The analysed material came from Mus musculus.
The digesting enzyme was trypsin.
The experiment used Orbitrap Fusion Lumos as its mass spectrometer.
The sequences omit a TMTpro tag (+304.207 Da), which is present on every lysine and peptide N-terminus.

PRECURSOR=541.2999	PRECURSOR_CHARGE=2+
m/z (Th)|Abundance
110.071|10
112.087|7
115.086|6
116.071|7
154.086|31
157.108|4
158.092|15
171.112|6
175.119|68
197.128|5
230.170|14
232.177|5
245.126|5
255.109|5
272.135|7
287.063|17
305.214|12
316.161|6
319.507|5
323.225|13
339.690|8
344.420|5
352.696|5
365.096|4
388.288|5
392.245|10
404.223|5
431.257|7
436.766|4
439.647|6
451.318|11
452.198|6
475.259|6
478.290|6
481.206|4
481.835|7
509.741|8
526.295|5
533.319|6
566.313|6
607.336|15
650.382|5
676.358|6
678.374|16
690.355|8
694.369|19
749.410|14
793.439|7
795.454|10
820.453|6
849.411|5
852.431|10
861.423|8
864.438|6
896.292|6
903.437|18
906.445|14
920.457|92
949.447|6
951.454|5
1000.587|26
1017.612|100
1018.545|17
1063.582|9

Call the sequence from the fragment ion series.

Charge 2+ and m/z 541.2999 put the neutral mass of the precursor at 1080.585 Da.

y series | from C-terminus | start H2O + H+ (19.018):
y1 175.119: +156.101 = R
y? 404.223: +229.104 = perhaps Q + T (order unknown)
y? 475.259: +71.036 = A
y? 690.355: +215.096 = perhaps N + T, or Q + S (order unknown)
The gap from the last y ion to the whole peptide (MH+) is 391.24, which corresponds to S with the terminal +304.21

b ladder, starting at 1.007 for a proton, read from the N-terminus:
b1 392.245: +391.238 = S with the terminal +304.21
b3 607.336: +215.091 = perhaps N + T, or Q + S (order unknown)
b4 678.374: +71.038 = A
b5 749.410: +71.036 = A
b6 820.453: +71.043 = A
(MH+ - H2O) less the final b ion: 243.13 = perhaps R + S (order unknown)

Joining the ladders at b 820.453 and y 175.119: 87.03 = S

Putting the steps together: S{215.091}AAASR. This is not a full sequence.

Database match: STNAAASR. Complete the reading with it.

Gap 215.091 -> TN (215.091)
The whole peptide comes to 1080.585 Da, against 1080.585 measured.

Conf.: confident, 98%
Fragment assignments: 112.087 -> Imm-R-NH3, 157.108 -> y1-H2O, 158.092 -> y1-NH3, 175.119 -> y1, 245.126 -> y2-NH3, 305.214 -> intact tag, 316.161 -> y3-NH3, 392.245 -> b1, 404.223 -> y4, 475.259 -> y5, 607.336 -> b3, 650.382 -> a4, 678.374 -> b4, 690.355 -> y7, 749.410 -> b5, 820.453 -> b6